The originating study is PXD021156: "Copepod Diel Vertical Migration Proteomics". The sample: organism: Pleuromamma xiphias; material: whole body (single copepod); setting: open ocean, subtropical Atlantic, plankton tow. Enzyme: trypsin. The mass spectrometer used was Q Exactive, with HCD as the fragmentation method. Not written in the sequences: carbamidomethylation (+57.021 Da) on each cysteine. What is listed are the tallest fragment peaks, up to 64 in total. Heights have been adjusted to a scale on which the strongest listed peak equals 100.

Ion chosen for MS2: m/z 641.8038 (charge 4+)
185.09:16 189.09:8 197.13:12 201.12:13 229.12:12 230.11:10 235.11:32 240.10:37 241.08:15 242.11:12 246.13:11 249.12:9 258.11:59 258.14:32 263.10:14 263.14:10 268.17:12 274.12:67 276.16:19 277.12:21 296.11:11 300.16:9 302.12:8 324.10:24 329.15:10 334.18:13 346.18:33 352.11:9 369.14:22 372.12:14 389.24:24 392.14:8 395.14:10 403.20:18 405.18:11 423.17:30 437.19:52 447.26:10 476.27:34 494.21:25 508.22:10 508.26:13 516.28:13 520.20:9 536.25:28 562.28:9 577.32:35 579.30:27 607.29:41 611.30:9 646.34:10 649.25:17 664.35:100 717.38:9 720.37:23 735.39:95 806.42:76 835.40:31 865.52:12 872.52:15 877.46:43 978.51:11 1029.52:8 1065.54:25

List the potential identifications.
1. LCYVALDFEQEM[+15.9949]ATAAASTSLEK, almost certain

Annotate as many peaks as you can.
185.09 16 n/a
189.09 8 int. ST
197.13 12 n/a
201.12 13 int. SL
229.12 12 int. LD
230.11 10 int. AAS
235.11 32 int. DF-CO
240.10 37 int. EQ-H2O
241.08 15 n/a
242.11 12 n/a
246.13 11 a2
249.12 9 int. FE-CO
258.11 59 int. EQ
258.14 32 y2-H2O
263.10 14 int. DF
263.14 10 int. YV
268.17 12 n/a
274.12 67 b2
276.16 19 y2
277.12 21 int. FE
296.11 11 int. CY-CO
300.16 9 int. ALD
302.12 8 n/a
324.10 24 int. CY
329.15 10 n/a
334.18 13 int. YVA
346.18 33 n/a
352.11 9 n/a
369.14 22 n/a
372.12 14 n/a
389.24 24 y3
392.14 8 int. DFE
395.14 10 n/a
403.20 18 n/a
405.18 11 int. FEQ
423.17 30 int. CYV
437.19 52 b3
447.26 10 int. YVAL
476.27 34 y4
494.21 25 int. CYVA
508.22 10 n/a
508.26 13 a4
516.28 13 n/a
520.20 9 int. DFEQ
536.25 28 b4
562.28 9 n/a
577.32 35 y5
579.30 27 a5
607.29 41 b5
611.30 9 n/a
646.34 10 y6-H2O
649.25 17 n/a
664.35 100 y6
717.38 9 y7-H2O
720.37 23 b6
735.39 95 y7
806.42 76 y8
835.40 31 b7
865.52 12 n/a
872.52 15 n/a
877.46 43 y9
978.51 11 y10
1029.52 8 n/a
1065.54 25 n/a

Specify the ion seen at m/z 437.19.
m/z 437.19 corresponds to b3, i.e. the first 3 residues (LCY), charge 1+.

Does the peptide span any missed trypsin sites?
It has none.